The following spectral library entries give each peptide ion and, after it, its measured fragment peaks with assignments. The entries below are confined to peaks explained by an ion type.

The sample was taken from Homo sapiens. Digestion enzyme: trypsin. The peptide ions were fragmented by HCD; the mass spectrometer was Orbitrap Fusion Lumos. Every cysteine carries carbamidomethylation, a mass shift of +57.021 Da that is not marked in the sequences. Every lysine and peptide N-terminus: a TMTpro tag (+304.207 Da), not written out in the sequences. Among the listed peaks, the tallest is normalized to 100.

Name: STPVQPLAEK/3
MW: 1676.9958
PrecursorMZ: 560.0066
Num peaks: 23
183.149 45 internal PL-CO
211.144 22 internal PL
281.680 15 y2-H2O²⁺
282.182 15 internal PLA
305.215 10 intact tag
325.187 9 internal PVQ
392.247 11 b1
431.272 17 y5²⁺
451.321 52 y1
465.300 6 a2
475.284 28 b2-H2O
486.296 6 y6-H2O²⁺
493.295 100 b2
562.353 8 a3
580.363 46 y2
633.389 4 y3-H2O
651.400 77 y3
661.421 21 a4
689.416 68 b4
764.484 18 y4
789.479 11 a5
817.474 61 b5
861.537 55 y5
Match confidence: 0.99

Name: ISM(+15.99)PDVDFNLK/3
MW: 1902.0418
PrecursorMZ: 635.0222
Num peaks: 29
120.081 29 immonium F
185.092 6 internal PD-CO
213.087 56 internal PD
235.108 12 internal DF-CO
262.119 6 internal FN
263.103 4 internal DF
305.214 12 intact tag
312.155 10 internal PDV
390.304 8 a1
418.299 33 b1
427.182 33 internal PDVD
451.320 93 y1
487.320 21 b2-H2O
505.331 24 b2
564.404 41 y2
588.367 17 b3-CH4SO
652.366 100 b3
661.421 12 y3-NH3
678.447 35 y3
800.447 14 b5-CH4SO
808.489 6 y4-NH3
825.515 12 y4
864.445 28 b5
899.515 3 b6-CH4SO
923.515 10 y5-NH3
940.541 16 y5
963.513 7 b6
1014.541 12 b7-CH4SO
1078.539 21 b7
Match confidence: 0.99

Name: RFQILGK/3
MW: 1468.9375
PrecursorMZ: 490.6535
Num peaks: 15
120.081 18 immonium F
305.214 17 intact tag
368.725 16 b3²⁺
451.321 23 y1
481.809 17 b5²⁺
508.342 100 y2
591.358 28 b2-NH3
608.385 16 b2
621.427 56 y3
719.417 61 b3-NH3
734.510 17 y4
832.501 27 b4-NH3
934.617 14 a5
962.611 19 b5
1019.633 14 b6
Match confidence: 0.99

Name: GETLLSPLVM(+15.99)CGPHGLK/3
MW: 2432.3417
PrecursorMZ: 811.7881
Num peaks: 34
211.144 8 internal PL
305.214 7 intact tag
379.745 12 y4²⁺
428.272 11 y5²⁺
451.320 30 y1
456.783 11 y6²⁺
491.278 10 b2
536.798 19 y7²⁺
564.404 13 y2
578.317 10 y8-CH4SO²⁺
592.326 19 b3
610.315 8 y8²⁺
621.425 49 y3
705.410 42 b4
732.920 17 y11-CH4SO²⁺
758.484 10 y4
764.918 10 y11²⁺
790.455 100 precursor-CH4SO³⁺
818.494 46 b5
855.537 20 y5
887.515 21 b6-H2O
905.526 61 b6
906.967 7 b14²⁺
912.559 17 y6
1072.587 16 y7
1115.663 18 b8
1155.626 24 y8-CH4SO
1214.731 17 b9
1219.624 10 y8
1254.695 8 y9-CH4SO
1318.691 6 y9
1464.826 19 y11-CH4SO
1528.830 12 y11
1551.863 10 y12-CH4SO
Match confidence: 0.99